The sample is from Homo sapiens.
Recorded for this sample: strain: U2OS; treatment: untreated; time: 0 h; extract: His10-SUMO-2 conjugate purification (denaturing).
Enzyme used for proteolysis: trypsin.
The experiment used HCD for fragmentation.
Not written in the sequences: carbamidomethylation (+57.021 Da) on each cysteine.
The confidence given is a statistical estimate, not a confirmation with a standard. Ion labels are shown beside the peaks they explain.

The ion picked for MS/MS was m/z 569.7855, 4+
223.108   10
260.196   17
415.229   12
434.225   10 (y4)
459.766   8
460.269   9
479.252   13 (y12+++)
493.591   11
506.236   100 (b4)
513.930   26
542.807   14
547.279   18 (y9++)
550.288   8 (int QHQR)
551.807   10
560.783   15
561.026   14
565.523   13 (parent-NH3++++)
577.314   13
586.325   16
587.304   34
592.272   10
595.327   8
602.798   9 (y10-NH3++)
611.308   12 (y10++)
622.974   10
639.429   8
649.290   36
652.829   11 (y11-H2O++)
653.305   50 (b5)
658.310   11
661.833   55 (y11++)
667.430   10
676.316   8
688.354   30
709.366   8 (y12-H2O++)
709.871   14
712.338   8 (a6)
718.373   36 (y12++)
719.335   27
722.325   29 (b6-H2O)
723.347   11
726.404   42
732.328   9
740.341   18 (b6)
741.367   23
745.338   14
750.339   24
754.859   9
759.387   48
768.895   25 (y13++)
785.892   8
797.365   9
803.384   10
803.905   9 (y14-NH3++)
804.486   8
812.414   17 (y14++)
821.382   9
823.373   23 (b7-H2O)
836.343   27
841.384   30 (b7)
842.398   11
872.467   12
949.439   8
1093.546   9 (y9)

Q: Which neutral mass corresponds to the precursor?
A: 2275.113 Da, from (m/z − 1.00728) × 4.

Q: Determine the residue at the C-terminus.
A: Residue: lysine (K).

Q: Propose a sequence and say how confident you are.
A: RFSDFSTLTQHQRTHTGEK
Conf.: firm, 99%